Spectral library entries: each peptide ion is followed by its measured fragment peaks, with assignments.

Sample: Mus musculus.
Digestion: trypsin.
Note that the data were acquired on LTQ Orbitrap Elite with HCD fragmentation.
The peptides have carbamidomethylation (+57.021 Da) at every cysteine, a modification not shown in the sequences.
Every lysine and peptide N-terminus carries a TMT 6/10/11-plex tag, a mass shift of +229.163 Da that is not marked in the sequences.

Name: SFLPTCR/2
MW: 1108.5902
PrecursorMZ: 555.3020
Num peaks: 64
110.072 22
112.087 6 imm(R-NH3)
115.087 5
116.070 5
120.081 23 imm(F)
133.043 14 imm(C(cam))
136.076 7
158.092 9 y1-NH3
171.113 7 int. PT-CO
173.150 5
175.119 41 y1
175.156 9
178.204 27
178.225 19
186.153 5
188.160 9
199.108 7 int. PT
230.170 100 tag ion
248.181 26
257.674 7
289.210 7 a1
301.244 6
315.260 8
317.202 22 b1
318.122 20 y2-NH3
329.237 5
335.153 7 y2
343.255 9
363.175 5
376.166 6
376.276 24
388.234 5
421.259 7
436.275 18 a2
458.284 6
464.270 56 b2
473.221 8
475.346 5
490.323 12
506.317 6
516.223 33 y4-NH3
523.306 5
533.242 23 y4
546.295 6 precursor-H2O++
549.362 20 a3
577.356 82 b3
607.364 6
608.333 6
621.355 5
635.380 8
646.329 7 y5
722.364 6
734.443 5
747.465 5 a5
757.441 5 b5-H2O
767.463 7
775.461 7 b5
793.406 11 y6
880.446 11
910.477 7
935.474 6 b6
952.451 38
954.487 15
955.458 23
Assignment confidence: 95%